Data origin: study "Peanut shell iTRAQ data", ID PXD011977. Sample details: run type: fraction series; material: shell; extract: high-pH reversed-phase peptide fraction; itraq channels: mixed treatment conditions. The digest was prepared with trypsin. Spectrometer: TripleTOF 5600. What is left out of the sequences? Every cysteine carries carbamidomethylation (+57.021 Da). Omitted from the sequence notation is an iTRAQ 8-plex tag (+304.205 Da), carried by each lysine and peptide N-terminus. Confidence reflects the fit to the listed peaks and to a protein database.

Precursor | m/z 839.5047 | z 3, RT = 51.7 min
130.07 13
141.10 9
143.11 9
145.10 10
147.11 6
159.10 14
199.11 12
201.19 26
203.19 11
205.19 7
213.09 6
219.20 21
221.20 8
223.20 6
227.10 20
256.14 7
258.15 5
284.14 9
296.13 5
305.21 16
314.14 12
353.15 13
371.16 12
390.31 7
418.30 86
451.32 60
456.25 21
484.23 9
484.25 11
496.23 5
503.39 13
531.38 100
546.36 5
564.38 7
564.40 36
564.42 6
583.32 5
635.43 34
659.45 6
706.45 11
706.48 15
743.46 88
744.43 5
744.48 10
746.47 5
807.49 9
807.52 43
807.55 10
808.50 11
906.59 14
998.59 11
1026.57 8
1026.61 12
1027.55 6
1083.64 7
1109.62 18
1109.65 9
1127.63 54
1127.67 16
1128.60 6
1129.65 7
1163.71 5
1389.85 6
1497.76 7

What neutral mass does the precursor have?
Evaluating 3 × (m/z − 1.00728) gives 2515.492 Da.

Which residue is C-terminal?
Lysine, K.

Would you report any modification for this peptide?
The answer is no.

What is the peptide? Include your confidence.
LLPDPWTPESGLVTAALK
P(correct): 99%
Competing matches: n/a

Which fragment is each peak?
451.32 is y1, 564.40 is y2, 635.43 is y3, 706.48 is y4, 807.52 is y5, 906.59 is y6, 1163.71 is y9, 1389.85 is y11, 418.30 is b1, 531.38 is b2, 743.46 is b4, 1026.61 is b6, 1127.63 is b7, 1497.76 is b11, 1109.62 is b7-H2O, 390.31 is a1, 503.39 is a2, 213.09 is int(PD), 227.10 is int(PE), 371.16 is int(PESG), 305.21 is whole tag